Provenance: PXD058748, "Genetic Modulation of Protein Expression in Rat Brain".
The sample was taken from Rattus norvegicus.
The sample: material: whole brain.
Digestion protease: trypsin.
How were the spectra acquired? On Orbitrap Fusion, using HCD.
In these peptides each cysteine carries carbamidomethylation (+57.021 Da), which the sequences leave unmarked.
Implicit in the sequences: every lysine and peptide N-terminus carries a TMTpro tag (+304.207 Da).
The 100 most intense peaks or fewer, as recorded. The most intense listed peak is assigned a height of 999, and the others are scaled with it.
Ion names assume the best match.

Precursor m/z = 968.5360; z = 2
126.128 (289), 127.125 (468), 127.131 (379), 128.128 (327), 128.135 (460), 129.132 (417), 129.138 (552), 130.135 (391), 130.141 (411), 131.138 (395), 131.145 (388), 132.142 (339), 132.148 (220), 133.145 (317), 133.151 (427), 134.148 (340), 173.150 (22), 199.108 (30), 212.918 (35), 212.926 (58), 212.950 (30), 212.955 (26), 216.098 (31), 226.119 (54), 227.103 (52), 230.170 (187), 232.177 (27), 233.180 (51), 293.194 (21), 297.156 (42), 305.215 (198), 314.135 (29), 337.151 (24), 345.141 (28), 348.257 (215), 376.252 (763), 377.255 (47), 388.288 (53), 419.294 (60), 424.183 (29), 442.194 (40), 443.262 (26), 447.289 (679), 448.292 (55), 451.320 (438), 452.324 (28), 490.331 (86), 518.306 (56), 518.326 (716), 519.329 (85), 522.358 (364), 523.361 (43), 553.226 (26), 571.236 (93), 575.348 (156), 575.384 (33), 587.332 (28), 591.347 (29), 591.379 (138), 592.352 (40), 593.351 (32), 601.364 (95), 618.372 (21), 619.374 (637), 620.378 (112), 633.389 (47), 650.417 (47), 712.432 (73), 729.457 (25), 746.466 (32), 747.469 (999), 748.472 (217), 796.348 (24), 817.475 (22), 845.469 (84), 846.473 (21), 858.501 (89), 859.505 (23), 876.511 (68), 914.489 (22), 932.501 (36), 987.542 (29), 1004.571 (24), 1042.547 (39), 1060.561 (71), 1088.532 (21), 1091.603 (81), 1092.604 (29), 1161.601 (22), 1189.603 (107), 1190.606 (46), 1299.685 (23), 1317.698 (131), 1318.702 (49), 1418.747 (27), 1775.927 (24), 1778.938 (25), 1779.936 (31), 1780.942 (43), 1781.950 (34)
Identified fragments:
451.320	y(1)
522.358	y(2)
650.417	y(3)
747.469	y(4)
876.511	y(5)
1004.571	y(6)
1091.603	y(7)
1317.698	y(9)
1418.747	y(10)
376.252	b(1)
447.289	b(2)
518.326	b(3)
619.374	b(4)
845.469	b(6)
932.501	b(7)
1060.561	b(8)
1189.603	b(9)
633.389	y(3)-NH3
729.457	y(4)-H2O
858.501	y(5)-H2O
987.542	y(6)-NH3
1299.685	y(9)-H2O
601.364	b(4)-H2O
914.489	b(7)-H2O
1042.547	b(8)-H2O
348.257	a(1)
419.294	a(2)
490.331	a(3)
591.379	a(4)
817.475	a(6)
1161.601	a(9)
199.108	internal TP
216.098	internal SQ
226.119	internal PQ
227.103	internal PE
297.156	internal PQA
314.135	internal PES
345.141	internal ESQ
442.194	internal PESQ
571.236	internal PESQE
305.215	whole tag
126.128	reporter ion
127.125	reporter ion
127.131	reporter ion
128.128	reporter ion
128.135	reporter ion
129.132	reporter ion
129.138	reporter ion
130.135	reporter ion
130.141	reporter ion
131.138	reporter ion
131.145	reporter ion
132.142	reporter ion
132.148	reporter ion
133.145	reporter ion
133.151	reporter ion
134.148	reporter ion
377.255	b(1) iso1
448.292	b(2) iso1
452.324	y(1) iso1
519.329	b(3) iso1
523.361	y(2) iso1
620.378	b(4) iso1
748.472	y(4) iso1
846.473	b(6) iso1
859.505	y(5)-H2O iso1
1092.604	y(7) iso1
1190.606	b(9) iso1
1318.702	y(9) iso1
Shortlist: {"AAATPESQEPQAK": "99%"}
PTMs: only the fixed ones
Error: +0.8 ppm
Intensity explained: 91%
Bond coverage: 11 of 12
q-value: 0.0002
Species: Rattus norvegicus
Stretches of unproven order: P5-E6